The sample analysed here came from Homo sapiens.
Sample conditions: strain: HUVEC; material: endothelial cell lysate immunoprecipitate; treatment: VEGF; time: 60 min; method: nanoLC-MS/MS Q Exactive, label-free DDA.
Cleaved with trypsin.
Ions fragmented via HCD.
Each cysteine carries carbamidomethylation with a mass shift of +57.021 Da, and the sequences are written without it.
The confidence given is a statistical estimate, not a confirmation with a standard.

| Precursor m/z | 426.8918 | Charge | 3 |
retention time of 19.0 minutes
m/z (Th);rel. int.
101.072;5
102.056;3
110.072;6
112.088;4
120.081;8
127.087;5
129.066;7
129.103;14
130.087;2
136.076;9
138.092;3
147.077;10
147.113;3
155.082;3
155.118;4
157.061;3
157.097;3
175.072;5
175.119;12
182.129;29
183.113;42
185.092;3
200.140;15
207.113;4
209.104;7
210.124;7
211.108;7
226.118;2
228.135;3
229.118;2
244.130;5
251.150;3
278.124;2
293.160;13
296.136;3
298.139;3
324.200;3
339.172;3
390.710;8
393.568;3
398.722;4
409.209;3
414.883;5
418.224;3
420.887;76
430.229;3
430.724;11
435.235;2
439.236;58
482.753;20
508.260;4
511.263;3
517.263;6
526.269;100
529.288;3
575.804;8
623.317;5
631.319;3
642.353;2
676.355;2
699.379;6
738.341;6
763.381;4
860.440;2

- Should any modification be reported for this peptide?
  Negative.

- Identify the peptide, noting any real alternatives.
  QVSSPSFTNRR - very strong, 99%

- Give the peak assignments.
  [(175.119, "y1"), (390.710, "y6^2"), (439.236, "y7^2"), (482.753, "y8^2"), (526.269, "y9^2"), (575.804, "y10^2"), (228.135, "b2"), (529.288, "y4-NH3"), (676.355, "y5-NH3"), (763.381, "y6-NH3"), (860.440, "y7-NH3"), (430.229, "y7-H2O^2"), (430.724, "y7-NH3^2"), (517.263, "y9-H2O^2"), (210.124, "b2-H2O"), (211.108, "b2-NH3"), (298.139, "b3-NH3"), (101.072, "a1"), (200.140, "a2"), (420.887, "precursor-H2O^3"), (147.077, "internal SS-CO"), (157.061, "internal SS-H2O"), (157.097, "internal SP-CO"), (175.072, "internal SS"), (185.092, "internal SP"), (112.088, "immonium R-NH3"), (120.081, "immonium F")]

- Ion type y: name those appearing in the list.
  y1, y6, y7, y8, y9 and y10.

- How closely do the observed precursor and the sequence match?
  Since the calculated m/z is 426.8898, the error works out to +4.6 ppm.

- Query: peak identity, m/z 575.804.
  The ion y10^2 accounts for m/z 575.804: the last 10 residues (VSSPSFTNRR), charge 2+.

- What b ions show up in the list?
  b2.